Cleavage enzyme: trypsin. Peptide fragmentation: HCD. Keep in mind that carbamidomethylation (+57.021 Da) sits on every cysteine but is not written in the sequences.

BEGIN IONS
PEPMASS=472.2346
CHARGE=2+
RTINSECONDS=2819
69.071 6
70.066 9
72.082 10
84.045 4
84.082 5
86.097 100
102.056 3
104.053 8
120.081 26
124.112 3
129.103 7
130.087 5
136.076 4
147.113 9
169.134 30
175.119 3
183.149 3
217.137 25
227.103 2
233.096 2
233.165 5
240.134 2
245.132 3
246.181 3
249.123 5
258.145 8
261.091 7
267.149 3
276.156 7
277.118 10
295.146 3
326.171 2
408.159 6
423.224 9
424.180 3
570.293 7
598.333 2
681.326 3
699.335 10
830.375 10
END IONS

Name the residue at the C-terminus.
Lysine [K].

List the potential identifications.
IMEFFEK
Confidence in the match: 99%

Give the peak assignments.
86.097  imm L/I
120.081  imm F
217.137  a2
830.375  y6
277.118  int(EF)
699.335  y5
147.113  y1
423.224  y3
258.145  y2-18
104.053  imm M
261.091  int(ME)
276.156  y2
129.103  y1-18
570.293  y4
408.159  int(MEF)
249.123  int(EF-28)
130.087  y1-17
84.082  imm K-17
84.045  imm E-18
245.132  b2
681.326  y5-18
295.146  int(FF)
102.056  imm E
267.149  int(FF-28)
233.096  int(ME-28)

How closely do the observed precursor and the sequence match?
The calculated value is m/z 472.2333, and the resulting error is +2.7 ppm.

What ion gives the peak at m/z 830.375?
The peak at m/z 830.375 comes from y6, that is, the last 6 residues (MEFFEK), charge 1+.

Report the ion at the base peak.
m/z 86.097 is due to imm L/I, that is, the immonium ion of leucine or isoleucine.